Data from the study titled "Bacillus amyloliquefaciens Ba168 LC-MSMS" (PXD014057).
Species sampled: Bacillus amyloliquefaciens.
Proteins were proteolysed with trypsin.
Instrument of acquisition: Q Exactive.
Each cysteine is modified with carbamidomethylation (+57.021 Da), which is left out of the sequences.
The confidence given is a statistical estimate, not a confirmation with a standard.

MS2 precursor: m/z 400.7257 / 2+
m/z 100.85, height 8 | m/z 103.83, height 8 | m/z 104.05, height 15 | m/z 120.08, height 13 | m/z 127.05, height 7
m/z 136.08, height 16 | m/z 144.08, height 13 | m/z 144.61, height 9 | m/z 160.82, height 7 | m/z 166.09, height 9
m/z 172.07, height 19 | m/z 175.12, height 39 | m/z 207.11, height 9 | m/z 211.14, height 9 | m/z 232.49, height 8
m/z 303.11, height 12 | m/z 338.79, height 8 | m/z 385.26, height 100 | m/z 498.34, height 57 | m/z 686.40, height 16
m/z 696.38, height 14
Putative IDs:
1. NGMLPIR - high, 99%
Modified residues: none
Error: -0.7 ppm
Matched intensity: 70%
Cleavages seen: 5 of 6
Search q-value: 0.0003
Species: Bacillus amyloliquefaciens
What each peak is:
175.12: y1
385.26: y3
498.34: y4
686.40: y6
172.07: b2
303.11: b3
144.08: a2
211.14: internal-LP
104.05: imm M